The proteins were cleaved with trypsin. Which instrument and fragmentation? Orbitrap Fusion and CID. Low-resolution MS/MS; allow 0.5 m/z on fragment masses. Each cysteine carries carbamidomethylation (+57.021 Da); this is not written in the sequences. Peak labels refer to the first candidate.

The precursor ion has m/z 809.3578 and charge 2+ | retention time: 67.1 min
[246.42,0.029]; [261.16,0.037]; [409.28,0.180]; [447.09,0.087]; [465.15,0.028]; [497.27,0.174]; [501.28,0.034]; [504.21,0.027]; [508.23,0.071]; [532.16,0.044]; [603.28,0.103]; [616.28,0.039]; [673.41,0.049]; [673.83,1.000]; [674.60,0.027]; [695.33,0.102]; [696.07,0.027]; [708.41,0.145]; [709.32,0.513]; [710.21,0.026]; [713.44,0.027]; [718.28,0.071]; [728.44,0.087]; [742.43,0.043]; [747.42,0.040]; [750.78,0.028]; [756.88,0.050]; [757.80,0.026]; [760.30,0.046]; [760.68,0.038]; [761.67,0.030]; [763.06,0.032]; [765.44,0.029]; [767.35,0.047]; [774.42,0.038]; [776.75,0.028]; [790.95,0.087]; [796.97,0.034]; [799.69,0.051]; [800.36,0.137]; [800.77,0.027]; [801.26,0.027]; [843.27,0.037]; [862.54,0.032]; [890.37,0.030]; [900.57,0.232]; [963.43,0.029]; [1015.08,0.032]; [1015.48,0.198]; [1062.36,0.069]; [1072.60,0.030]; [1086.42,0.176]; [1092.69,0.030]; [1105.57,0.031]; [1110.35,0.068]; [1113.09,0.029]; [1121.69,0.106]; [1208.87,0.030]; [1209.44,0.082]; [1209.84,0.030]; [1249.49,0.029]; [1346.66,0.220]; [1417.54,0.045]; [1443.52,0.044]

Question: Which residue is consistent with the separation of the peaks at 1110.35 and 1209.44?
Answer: The residue mass of valine (V) is 99.07, which matches the gap of 99.09.

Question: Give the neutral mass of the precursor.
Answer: 1616.701 Da, which is the difference m/z − 1.00728 multiplied by 2.

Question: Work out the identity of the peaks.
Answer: 409.28 (y3), 504.21 (a5), 532.16 (b5), 603.28 (b6), 673.83 (y12²⁺), 709.32 (y13²⁺), 718.28 (b7), 728.44 (y6), 747.42 (a8), 800.36 (prec-H2O²⁺), 843.27 (y7), 890.37 (b9), 900.57 (y8), 1015.48 (y9), 1086.42 (y10), 1110.35 (b11), 1209.44 (b12), 1249.49 (y11), 1346.66 (y12), 1417.54 (y13), 1443.52 (b14)

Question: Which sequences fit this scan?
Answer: AEAPYADGDGYVYAR (almost certain, 99%)

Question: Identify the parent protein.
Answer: cystathionine gamma-lyase (AB1Y20_014400, A0AB34IG40), residues 127 to 141.

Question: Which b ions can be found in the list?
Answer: b5, b6, b7, b9, b11, b12 and b14.

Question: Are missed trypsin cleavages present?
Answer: None.

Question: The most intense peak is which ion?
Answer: Assignment for m/z 673.83: y12²⁺, i.e. the last 12 residues (PYADGDGYVYAR), charge 2+.